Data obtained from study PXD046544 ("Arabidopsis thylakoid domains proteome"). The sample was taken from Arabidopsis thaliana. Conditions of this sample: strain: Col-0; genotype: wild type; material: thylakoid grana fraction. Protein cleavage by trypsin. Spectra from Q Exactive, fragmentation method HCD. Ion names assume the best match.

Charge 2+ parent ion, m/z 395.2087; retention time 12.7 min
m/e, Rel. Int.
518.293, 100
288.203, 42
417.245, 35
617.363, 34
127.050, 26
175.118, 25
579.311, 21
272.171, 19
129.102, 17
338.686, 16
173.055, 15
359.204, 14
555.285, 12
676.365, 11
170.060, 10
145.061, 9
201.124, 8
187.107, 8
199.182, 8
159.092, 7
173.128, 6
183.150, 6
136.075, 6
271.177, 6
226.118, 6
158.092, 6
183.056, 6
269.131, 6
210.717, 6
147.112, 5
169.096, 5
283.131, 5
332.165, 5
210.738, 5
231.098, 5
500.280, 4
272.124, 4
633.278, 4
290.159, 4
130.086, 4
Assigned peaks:
175.12  y1 +R
288.20  y2 +I
417.25  y3 +E
518.29  y4 +T
617.36  y5 +V
173.06  b2 +GD
272.12  b3 +V
158.09  y1-NH3
271.18  y2-NH3
500.28  y4-H2O
145.06  a2
173.13  internal VT-CO
201.12  internal VT
231.10  internal TE
Sequences that fit:
1. GDVTEIR - 0.99
Mods: none | Formula: C32H56N10O13 | Matched intensity: 55% | Backbone bonds with an ion: 5 of 6 | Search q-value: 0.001